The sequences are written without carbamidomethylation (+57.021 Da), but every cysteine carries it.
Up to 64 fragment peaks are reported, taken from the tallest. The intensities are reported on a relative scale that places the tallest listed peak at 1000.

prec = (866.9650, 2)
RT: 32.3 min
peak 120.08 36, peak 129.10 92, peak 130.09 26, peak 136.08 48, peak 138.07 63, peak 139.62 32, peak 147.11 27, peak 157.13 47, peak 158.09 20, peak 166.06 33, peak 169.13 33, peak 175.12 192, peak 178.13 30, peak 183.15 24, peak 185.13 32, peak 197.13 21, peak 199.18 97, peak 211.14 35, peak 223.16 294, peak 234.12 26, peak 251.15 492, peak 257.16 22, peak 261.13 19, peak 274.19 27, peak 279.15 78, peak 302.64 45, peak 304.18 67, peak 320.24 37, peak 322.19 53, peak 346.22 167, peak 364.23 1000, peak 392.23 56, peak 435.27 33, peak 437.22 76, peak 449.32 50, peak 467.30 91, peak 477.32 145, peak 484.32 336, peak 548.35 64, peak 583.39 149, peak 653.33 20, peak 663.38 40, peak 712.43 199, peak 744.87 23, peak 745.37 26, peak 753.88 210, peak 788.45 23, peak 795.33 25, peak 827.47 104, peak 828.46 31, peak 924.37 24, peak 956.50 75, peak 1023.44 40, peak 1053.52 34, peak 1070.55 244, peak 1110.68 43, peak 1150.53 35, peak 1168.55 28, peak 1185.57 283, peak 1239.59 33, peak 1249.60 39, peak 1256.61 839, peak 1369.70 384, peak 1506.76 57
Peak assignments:
* 175.12 = y1+ +R
* 274.19 = y2+ +V
* 484.32 = y4+ +PL
* 583.39 = y5+ +V
* 712.43 = y6+ +E
* 827.47 = y7+ +D
* 956.50 = y8+ +E
* 1070.55 = y9+ +N
* 1185.57 = y10+ +D
* 1256.61 = y11+ +A
* 1369.70 = y12+ +L
* 1506.76 = y13+ +H
* 753.88 = y13++
* 364.23 = b3+ +LIH
* 477.32 = b4+ +L
* 548.35 = b5+ +A
* 663.38 = b6+ +D
* 1150.53 = b10+
* 1249.60 = b11+ +V
* 158.09 = y1-NH3+
* 257.16 = y2-NH3+
* 467.30 = y4-NH3+
* 1053.52 = y9-NH3+
* 1168.55 = y10-NH3+
* 1239.59 = y11-NH3+
* 744.87 = y13-H2O++
* 745.37 = y13-NH3++
* 346.22 = b3-H2O+
* 199.18 = a2+
* 449.32 = a4+
* 157.13 = internal-LA-CO
* 169.13 = internal-VP-CO
* 183.15 = internal-PL-CO
* 185.13 = internal-LA
* 197.13 = internal-VP
* 211.14 = internal-PL
* 223.16 = internal-IH-CO
* 251.15 = internal-IH
* 322.19 = internal-HLA
* 435.27 = internal-IHLA
* 437.22 = internal-HLAD
Likeliest peptide: LIHLADNEDEVPLVR
Match probability: 0.99
Runners-up: n/a
Molecular formula: C76H125N21O25
Error: -0.1 ppm
Matched intensity: 87%
Cleavages seen: 12 of 14
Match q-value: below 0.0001
Protein: Serine:threonine protein phosphatase 2A 65 kDa (EmuJ_001104400, A0A068YJ33)
Observed mass: 1731.915 Da

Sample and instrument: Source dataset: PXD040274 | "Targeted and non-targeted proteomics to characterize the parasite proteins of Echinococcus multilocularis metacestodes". Species: Echinococcus multilocularis. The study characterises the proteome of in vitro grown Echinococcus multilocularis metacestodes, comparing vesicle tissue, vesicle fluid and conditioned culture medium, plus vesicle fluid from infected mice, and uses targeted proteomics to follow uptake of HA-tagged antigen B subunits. Sample conditions: material: metacestode vesicle tissue; method: nanoLC C18, Q Exactive, data-dependent label-free. Protease: trypsin. For these spectra the fragmentation method was HCD.